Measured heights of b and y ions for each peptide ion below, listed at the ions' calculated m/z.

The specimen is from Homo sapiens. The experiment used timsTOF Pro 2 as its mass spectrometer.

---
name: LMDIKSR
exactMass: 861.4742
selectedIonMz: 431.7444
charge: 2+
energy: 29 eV
data:
  390.25: 691  # y3
  503.33: 999  # y4
  618.36: 807  # y5
  688.37: 416  # b6
  749.40: 575  # y6

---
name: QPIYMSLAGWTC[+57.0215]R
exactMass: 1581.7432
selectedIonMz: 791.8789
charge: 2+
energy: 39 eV
data:
  335.15: 147  # y2
  339.20: 197  # b3
  436.20: 210  # y3
  502.27: 100  # b4
  622.28: 165  # y4
  633.31: 112  # b5
  679.30: 401  # y5
  750.34: 462  # y6
  863.42: 503  # y7
  904.46: 218  # b8
  950.45: 999  # y8
  1081.49: 582  # y9
  1244.56: 144  # y10
  1357.64: 20  # y11

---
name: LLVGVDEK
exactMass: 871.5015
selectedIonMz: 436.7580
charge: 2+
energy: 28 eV
data:
  276.16: 565  # y2
  391.18: 484  # y3
  490.25: 366  # y4
  547.27: 371  # y5
  646.34: 999  # y6
  759.42: 249  # y7